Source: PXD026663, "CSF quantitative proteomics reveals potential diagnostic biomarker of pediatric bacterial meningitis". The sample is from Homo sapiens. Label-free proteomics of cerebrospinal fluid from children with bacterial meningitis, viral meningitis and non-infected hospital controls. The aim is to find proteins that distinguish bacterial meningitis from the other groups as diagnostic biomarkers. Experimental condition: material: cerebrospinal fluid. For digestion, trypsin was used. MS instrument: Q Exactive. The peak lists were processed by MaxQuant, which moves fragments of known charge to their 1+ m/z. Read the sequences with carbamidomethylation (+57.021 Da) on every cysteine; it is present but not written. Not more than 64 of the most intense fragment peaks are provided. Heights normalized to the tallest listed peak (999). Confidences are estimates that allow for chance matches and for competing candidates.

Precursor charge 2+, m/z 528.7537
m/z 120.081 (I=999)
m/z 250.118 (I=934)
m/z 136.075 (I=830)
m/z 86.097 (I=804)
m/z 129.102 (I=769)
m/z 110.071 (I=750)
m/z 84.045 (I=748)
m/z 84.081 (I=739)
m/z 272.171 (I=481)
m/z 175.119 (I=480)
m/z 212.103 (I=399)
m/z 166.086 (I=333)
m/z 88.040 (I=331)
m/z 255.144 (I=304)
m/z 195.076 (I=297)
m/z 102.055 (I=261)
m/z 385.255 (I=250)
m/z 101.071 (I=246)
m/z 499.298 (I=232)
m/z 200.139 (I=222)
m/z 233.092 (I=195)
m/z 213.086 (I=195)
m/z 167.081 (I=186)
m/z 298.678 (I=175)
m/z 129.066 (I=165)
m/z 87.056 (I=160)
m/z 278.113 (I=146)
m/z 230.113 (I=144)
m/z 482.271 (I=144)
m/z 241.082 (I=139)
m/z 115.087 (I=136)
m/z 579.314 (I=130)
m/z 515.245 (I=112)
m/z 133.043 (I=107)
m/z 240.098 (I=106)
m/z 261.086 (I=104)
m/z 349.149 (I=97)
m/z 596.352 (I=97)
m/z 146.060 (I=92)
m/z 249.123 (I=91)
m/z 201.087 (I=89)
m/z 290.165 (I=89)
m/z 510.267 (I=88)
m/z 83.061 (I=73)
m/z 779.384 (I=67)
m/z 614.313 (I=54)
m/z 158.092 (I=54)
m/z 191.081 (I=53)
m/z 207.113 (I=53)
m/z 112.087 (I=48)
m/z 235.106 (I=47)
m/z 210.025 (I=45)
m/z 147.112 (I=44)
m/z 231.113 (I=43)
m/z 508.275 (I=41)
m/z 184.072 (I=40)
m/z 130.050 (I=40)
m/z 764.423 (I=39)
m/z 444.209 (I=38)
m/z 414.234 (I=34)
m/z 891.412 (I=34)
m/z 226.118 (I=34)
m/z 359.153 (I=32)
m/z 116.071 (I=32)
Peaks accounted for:
y1 +F 166.086
y4 +KDV 508.275
y5 +A 579.314
y5++ 290.165
y7 +AE 779.384
b2 +NY 278.113
b3 +A 349.149
b8 891.412
b2-NH3 261.086
a1 87.056
a2 250.118
int AKDV 414.234
int EAKD 444.209
immonium E-H2O 84.045
immonium K-NH3 84.081
immonium D 88.040
immonium E 102.055
immonium F 120.081
immonium Y 136.075
Proposed sequence: NYAEAKDVF (toss-up)
Precursor neutral mass: 1055.493 Da